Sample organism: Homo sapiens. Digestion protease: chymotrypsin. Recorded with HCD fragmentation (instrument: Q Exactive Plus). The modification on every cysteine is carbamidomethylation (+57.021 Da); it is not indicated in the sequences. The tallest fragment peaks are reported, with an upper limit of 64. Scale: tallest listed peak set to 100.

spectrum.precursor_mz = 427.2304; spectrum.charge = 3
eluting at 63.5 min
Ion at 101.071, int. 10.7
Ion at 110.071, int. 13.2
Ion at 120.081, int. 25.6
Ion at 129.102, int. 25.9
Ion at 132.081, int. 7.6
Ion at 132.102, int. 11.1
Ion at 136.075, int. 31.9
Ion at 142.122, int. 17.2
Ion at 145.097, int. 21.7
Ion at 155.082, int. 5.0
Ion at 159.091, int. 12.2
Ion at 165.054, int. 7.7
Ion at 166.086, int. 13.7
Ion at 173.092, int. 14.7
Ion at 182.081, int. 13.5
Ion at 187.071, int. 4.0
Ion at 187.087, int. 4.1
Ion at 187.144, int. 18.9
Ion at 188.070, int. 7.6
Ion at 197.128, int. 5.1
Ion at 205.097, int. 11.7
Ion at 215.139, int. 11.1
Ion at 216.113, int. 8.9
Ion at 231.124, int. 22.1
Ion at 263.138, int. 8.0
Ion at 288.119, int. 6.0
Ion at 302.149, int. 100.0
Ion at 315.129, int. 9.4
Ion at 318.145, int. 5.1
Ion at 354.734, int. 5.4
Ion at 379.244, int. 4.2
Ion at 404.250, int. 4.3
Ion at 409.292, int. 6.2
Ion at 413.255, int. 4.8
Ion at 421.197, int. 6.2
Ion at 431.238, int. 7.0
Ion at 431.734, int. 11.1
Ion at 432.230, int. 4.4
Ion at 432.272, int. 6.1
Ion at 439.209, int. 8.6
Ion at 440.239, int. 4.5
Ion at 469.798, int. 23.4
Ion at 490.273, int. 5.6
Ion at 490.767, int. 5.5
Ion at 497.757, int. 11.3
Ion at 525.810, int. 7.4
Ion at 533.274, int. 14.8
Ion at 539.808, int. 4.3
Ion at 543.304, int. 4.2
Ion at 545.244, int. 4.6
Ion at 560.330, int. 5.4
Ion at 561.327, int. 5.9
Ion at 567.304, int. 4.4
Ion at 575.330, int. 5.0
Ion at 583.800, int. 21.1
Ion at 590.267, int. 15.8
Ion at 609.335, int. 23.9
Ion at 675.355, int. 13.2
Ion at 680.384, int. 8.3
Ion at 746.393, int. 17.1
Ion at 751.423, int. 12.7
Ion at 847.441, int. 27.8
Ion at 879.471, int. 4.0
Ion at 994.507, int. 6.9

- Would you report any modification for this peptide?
  No modification to report.

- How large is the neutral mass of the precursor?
  1278.669 Da, calculated as (m/z − 1.00728) × 3.

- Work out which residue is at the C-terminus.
  Residue: tryptophan (W).

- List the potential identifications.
  ITADQALKHPW
Reliability: 99%
Could also be: none in contention

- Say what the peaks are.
  101.071: imm(Q)
110.071: imm(H)
159.091: imm(W)
187.087: y1-H2O
187.144: a2
197.128: b2-H2O
205.097: y1
215.139: b2
288.119: internal TAD
302.149: y2
315.129: internal ADQ
379.244: internal LKH
421.197: y3-H2O
431.734: y7-NH3^2
439.209: y3
440.239: y7^2
497.757: y8^2
533.274: y9^2
567.304: y4
583.800: y10^2
680.384: y5
751.423: y6
994.507: y8

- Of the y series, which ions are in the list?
  y1, y2, y3, y4, y5, y6, y7, y8, y9 and y10.

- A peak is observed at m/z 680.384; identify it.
  The ion y5 gives the peak at m/z 680.384; it corresponds to the last 5 residues (LKHPW), charge 1+.